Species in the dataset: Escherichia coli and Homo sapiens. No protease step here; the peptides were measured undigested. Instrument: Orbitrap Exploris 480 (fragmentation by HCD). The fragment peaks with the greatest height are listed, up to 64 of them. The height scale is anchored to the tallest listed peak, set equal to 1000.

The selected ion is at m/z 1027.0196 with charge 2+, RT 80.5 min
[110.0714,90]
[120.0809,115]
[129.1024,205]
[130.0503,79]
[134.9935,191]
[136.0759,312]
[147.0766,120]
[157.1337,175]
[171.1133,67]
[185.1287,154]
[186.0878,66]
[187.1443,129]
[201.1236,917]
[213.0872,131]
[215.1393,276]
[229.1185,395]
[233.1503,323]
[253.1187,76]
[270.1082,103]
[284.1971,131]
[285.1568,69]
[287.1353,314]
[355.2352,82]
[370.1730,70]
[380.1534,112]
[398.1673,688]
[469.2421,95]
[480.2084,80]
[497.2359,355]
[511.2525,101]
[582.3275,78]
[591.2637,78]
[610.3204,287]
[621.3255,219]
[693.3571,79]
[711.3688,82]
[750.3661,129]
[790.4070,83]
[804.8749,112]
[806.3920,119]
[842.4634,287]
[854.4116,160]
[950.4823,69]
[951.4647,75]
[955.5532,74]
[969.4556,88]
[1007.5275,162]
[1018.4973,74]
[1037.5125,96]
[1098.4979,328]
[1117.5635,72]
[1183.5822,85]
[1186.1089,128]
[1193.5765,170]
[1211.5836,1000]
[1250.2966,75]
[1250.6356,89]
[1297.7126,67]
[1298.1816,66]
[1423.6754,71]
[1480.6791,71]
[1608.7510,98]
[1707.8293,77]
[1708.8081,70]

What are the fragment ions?
| m/z | ion |
|---|---|
| 233.1503 | y2 +TI |
| 842.4634 | y8 |
| 955.5532 | y9 +L |
| 591.2637 | b6 |
| 806.3920 | b8 +KS |
| 969.4556 | b9 +Y |
| 1098.4979 | b10 +E |
| 1211.5836 | b11 +L |
| 1423.6754 | b13 +PD |
| 1480.6791 | b14 +G |
| 1608.7510 | b15 +Q |
| 804.8749 | b15 2+ |
| 854.4116 | b16 2+ +V |
| 215.1393 | y2-H2O |
| 1193.5765 | b11-H2O |
| 147.0766 | a2 |
| 1183.5822 | a11 |
| 270.1082 | internal-PDG |
| 285.1568 | internal-GQV |
| 398.1673 | internal-PDGQ |
| 497.2359 | internal-PDGQV |
| 610.3204 | internal-PDGQVI |
| 136.0759 | imm(Y) |

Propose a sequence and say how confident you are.
#1 SSSSLEKSYELPDGQVITI 99%

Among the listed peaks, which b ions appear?
b6, b8, b9, b10, b11, b13, b14, b15 and b16.

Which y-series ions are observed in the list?
y2, y8 and y9.

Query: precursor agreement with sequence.
The calculated m/z comes out at 1027.0204, for an error of -0.8 ppm.